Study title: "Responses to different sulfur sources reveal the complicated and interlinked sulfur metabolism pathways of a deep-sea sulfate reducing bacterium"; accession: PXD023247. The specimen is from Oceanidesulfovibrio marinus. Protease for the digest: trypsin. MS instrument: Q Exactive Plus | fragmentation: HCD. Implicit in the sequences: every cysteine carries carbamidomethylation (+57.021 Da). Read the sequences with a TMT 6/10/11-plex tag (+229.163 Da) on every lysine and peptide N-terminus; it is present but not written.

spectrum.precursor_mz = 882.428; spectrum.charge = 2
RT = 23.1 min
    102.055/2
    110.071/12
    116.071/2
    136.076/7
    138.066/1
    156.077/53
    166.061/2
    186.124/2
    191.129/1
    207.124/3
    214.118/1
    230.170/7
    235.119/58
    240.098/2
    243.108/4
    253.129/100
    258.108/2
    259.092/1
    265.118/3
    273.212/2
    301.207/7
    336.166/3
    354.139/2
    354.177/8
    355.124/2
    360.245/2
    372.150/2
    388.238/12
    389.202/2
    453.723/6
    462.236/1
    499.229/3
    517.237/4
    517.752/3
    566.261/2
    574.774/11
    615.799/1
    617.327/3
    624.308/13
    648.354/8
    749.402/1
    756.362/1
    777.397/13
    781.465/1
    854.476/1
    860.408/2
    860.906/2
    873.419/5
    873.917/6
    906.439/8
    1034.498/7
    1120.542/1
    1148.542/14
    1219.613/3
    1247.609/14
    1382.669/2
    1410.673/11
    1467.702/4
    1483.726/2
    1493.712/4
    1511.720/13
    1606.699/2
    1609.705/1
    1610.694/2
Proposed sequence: ASPYEEQNVYTPH
Match probability: 99%
PTMs: only the fixed ones
Chemical formula: C76[13C]4H115N18[15N]O26
Intensity explained: 85%
Bond coverage: 11 of 12
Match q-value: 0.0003
Observed mass: 1762.841 Da
Termini: one end was not made by the enzyme
Explained peaks:
    102.055/2 "E immonium"
    110.071/12 "H immonium"
    116.071/2 "none"
    136.076/7 "Y immonium"
    138.066/1 "y1-H2O"
    156.077/53 "y1"
    166.061/2 "none"
    186.124/2 "int(NV-CO)"
    191.129/1 "none"
    207.124/3 "none"
    214.118/1 "int(NV)"
    230.170/7 "tag ion"
    235.119/58 "y2-H2O"
    240.098/2 "int(EQ-H2O)"
    243.108/4 "int(QN)"
    253.129/100 "y2"
    258.108/2 "int(EQ)"
    259.092/1 "int(EE)"
    265.118/3 "int(YT)"
    273.212/2 "a1"
    301.207/7 "b1"
    336.166/3 "y3-H2O"
    354.139/2 "int(EQN-H2O)"
    354.177/8 "y3"
    355.124/2 "none"
    360.245/2 "a2"
    372.150/2 "int(EQN)"
    388.238/12 "b2"
    389.202/2 "none"
    453.723/6 "none"
    462.236/1 "none"
    499.229/3 "y4-H2O"
    517.237/4 "y4"
    517.752/3 "none"
    566.261/2 "none"
    574.774/11 "none"
    615.799/1 "none"
    617.327/3 "none"
    624.308/13 "none"
    648.354/8 "b4"
    749.402/1 "a5"
    756.362/1 "none"
    777.397/13 "b5"
    781.465/1 "none"
    854.476/1 "none"
    860.408/2 "none"
    860.906/2 "none"
    873.419/5 "prec-H2O^2"
    873.917/6 "prec-NH3^2"
    906.439/8 "b6"
    1034.498/7 "b7"
    1120.542/1 "a8"
    1148.542/14 "b8"
    1219.613/3 "a9"
    1247.609/14 "b9"
    1382.669/2 "a10"
    1410.673/11 "b10"
    1467.702/4 "none"
    1483.726/2 "a11"
    1493.712/4 "b11-H2O"
    1511.720/13 "b11"
    1606.699/2 "none"
    1609.705/1 "none"
    1610.694/2 "none"